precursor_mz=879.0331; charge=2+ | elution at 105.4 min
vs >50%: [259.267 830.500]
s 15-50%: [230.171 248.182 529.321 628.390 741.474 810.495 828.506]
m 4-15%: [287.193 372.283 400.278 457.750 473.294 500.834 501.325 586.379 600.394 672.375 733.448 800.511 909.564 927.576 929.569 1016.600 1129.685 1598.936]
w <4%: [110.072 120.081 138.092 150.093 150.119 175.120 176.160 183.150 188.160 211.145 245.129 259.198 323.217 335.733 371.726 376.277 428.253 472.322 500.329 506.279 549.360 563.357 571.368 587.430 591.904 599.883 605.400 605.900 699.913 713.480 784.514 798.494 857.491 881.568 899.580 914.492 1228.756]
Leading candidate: [+229.1629]-GLEVLSVPFLN[-17.0265]K[+229.1629] (likely, 75%)
Ions assigned: 120.081 (imm F), 230.171 (intact tag), 245.129 (internal PF), 259.198 (a1), 287.193 (b1), 372.283 (a2), 376.277 (y1), 400.278 (b2), 473.294 (y2), 501.325 (a3), 529.321 (b3), 586.379 (y3), 600.394 (a4), 628.390 (b4), 713.480 (a5), 733.448 (y4), 741.474 (b5), 800.511 (a6), 810.495 (b6-H2O), 828.506 (b6), 830.500 (y5), 899.580 (a7), 909.564 (b7-H2O), 927.576 (b7), 929.569 (y6), 1016.600 (y7), 1129.685 (y8), 1228.756 (y9)

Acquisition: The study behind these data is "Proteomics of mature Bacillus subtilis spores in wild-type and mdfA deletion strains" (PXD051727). Sample species: Bacillus subtilis PY79. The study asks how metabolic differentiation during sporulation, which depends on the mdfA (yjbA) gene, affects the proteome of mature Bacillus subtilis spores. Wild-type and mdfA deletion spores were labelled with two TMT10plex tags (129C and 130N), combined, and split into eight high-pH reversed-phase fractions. Conditions of this sample: strain: PY79; material: mature spores; extract: high pH reversed-phase peptide fraction; fraction: 8. Proteolysis was carried out with trypsin. Source instrument: Orbitrap Fusion.